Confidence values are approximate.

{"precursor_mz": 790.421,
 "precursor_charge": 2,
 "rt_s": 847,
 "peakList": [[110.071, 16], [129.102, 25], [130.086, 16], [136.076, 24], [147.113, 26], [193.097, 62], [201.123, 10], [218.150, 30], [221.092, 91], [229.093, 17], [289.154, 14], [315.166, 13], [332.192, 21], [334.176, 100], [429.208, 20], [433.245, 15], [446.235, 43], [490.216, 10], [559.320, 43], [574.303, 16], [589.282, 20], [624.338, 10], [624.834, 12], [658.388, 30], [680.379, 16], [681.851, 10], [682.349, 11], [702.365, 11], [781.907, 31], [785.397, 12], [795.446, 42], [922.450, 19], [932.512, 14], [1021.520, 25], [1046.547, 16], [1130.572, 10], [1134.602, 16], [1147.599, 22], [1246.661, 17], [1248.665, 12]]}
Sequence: GYIVTNHHVINNAK
Match probability: 99%
Modified residues: none | Backbone bonds with an ion: 12 of 13 | Protein: peptidase Do (VSAL_I2667, B6ELY8) | Position in protein: 102-115 | Taxon: Aliivibrio salmonicida | Measured neutral mass: 1578.827 Da
Ion assignments: {"110.071": "immonium H", "129.102": "y1-H2O", "130.086": "y1-NH3", "136.076": "immonium Y", "147.113": "y1", "193.097": "a2", "201.123": "y2-NH3", "218.150": "y2", "221.092": "b2", "229.093": "int NN", "315.166": "y3-NH3", "332.192": "y3", "334.176": "b3", "429.208": "y4-NH3", "433.245": "b4", "446.235": "y4", "490.216": "int TNHH", "559.320": "y5", "574.303": "y10 2+", "624.834": "b11 2+", "658.388": "y6", "680.379": "y12 2+", "681.851": "b12 2+", "682.349": "b12 2+ 13C", "781.907": "parent-NH3 2+", "785.397": "b7", "795.446": "y7", "922.450": "b8", "932.512": "y8", "1021.520": "b9", "1046.547": "y9", "1130.572": "y10-NH3", "1134.602": "b10", "1147.599": "y10", "1246.661": "y11"}

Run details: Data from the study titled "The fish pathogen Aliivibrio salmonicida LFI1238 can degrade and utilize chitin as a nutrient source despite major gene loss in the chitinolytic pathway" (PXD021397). Organism(s): Aliivibrio salmonicida LFI1238. Recorded for this sample: strain: LFI1238; medium: minimal medium with 1% beta-chitin as sole carbon source; time: mid-exponential phase. The digest was prepared with trypsin. The measurements used Q Exactive as the mass spectrometer and HCD for fragmentation.